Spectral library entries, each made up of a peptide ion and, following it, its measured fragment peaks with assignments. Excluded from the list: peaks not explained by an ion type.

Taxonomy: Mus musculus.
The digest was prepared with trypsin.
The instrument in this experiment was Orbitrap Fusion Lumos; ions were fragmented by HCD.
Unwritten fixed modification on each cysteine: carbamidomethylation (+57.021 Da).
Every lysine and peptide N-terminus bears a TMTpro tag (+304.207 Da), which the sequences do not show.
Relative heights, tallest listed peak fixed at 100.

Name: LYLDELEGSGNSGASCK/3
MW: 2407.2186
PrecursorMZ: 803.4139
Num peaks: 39
102.055 11 E immonium
136.076 7 Y immonium
145.061 8 int GS
184.072 5 int NS-H2O
202.082 8 int NS
216.098 4 int SGA
229.118 11 int LD
243.134 8 int EL
245.077 13 int DE
259.104 8 int SGN
305.215 15 tag ion
306.179 12 y2²⁺
316.125 5 int GSGN
349.696 3 y3²⁺
358.160 5 int LDE
390.304 8 a1
392.180 4 int YLD
418.298 36 b1
451.320 61 y1
553.366 4 a2
581.362 40 b2
611.350 42 y2
694.446 33 b3
698.382 71 y3
769.422 15 y4
809.475 59 b4
826.441 34 y5
910.522 7 a5
913.473 15 y6
938.516 100 b5
1023.600 6 a6
1027.520 4 y7
1033.586 4 b6-H2O
1051.600 27 b6
1084.536 5 y8
1180.641 22 b7
1228.591 4 y10
1229.592 4 y10 iso1
1237.659 8 b8
Estimated probability: 99%

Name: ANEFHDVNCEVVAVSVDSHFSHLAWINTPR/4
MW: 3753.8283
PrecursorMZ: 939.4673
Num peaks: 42
110.071 55 H immonium
120.081 9 F immonium
187.108 6 int VS
225.098 12 int SH
253.094 13 int HD
255.145 7 y2-NH3
272.172 14 y2
275.080 7 int NC
285.135 7 int FH
376.251 9 b1
404.124 12 int NCE
452.236 22 b5²⁺
487.263 13 y4
490.295 9 b2
503.194 6 int VNCE
509.750 100 b6²⁺
559.285 22 b7²⁺
591.344 7 a3
600.346 15 y5
616.305 25 b8²⁺
619.338 50 b3
696.321 11 b9²⁺
738.414 9 a4
752.332 6 b10-NH3²⁺
760.842 39 b10²⁺
766.407 58 b4
783.404 13 y13²⁺
786.428 22 y6
801.867 12 b11-NH3²⁺
810.375 23 b11²⁺
810.878 26 b11²⁺ iso1
857.464 33 y7
859.910 16 b12²⁺
895.426 14 b13²⁺
903.463 7 b5
970.548 20 y8
1018.489 7 b6
1068.551 8 y19²⁺
1107.609 22 y9
1194.640 38 y10
1341.703 20 y11
1565.793 7 y13
Estimated probability: 99%